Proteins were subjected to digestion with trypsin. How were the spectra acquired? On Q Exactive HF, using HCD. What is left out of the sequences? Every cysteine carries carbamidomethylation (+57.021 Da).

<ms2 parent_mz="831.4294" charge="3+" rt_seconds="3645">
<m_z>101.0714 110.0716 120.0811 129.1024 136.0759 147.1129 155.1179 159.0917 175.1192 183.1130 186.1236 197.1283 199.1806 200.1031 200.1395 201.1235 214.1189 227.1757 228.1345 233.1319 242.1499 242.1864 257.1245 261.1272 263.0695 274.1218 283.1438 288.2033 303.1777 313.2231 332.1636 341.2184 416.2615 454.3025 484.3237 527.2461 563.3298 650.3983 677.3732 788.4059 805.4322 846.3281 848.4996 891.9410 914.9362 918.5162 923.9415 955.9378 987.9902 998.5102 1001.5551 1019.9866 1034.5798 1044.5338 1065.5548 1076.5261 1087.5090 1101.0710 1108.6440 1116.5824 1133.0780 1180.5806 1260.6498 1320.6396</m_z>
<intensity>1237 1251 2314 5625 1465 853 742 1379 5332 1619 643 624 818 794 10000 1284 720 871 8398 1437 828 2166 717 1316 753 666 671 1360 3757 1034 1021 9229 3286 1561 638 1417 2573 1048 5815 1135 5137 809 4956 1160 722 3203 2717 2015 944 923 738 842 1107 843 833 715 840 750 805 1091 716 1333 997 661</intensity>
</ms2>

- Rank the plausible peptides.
  NLILKPGGSLDGM(ox)DM(ox)LQNFLQR
ID confidence: 99%

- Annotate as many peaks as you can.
  101.07 -> immonium Q, 120.08 -> immonium F, 175.12 -> y1+, 183.11 -> int(SL-H2O), 199.18 -> int(LI-CO), 200.14 -> a2+, 201.12 -> int(SL), 227.18 -> int(LI), 228.13 -> b2+, 233.13 -> int(M(ox)L-CO), 242.15 -> int(LQ), 242.19 -> int(LK), 261.13 -> int(M(ox)L), 263.07 -> int(M(ox)D), 303.18 -> y2+, 313.22 -> a3+, 341.22 -> b3+, 416.26 -> y3+, 454.30 -> b4+, 527.25 -> int(PGGSLD), 563.33 -> y4+, 677.37 -> y5+, 788.41 -> y6-NH3+, 805.43 -> y6+, 918.52 -> y7+, 923.94 -> y17-CH4SO++, 955.94 -> y17++, 987.99 -> y18-CH4SO++, 1001.56 -> y8-CH4SO+, 1019.99 -> y18++, 1044.53 -> y19-CH4SO++, 1065.55 -> y8+, 1076.53 -> y19++, 1101.07 -> y20-CH4SO++, 1108.64 -> b11+, 1116.58 -> y9-CH4SO+, 1133.08 -> y20++, 1180.58 -> y9+, 1320.64 -> y11-CH4SO+

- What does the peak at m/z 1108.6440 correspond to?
  Identity of m/z 1108.6440: b11+ - the first 11 residues (NLILKPGGSLD), charge 1+.

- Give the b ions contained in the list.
  b2, b3, b4 and b11.

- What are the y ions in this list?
  y1, y2, y3, y4, y5, y6, y7, y8, y9, y17, y18, y19 and y20.

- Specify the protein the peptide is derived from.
  Neurolysin, mitochondrial (Nln, Q91YP2), residues 667 to 688.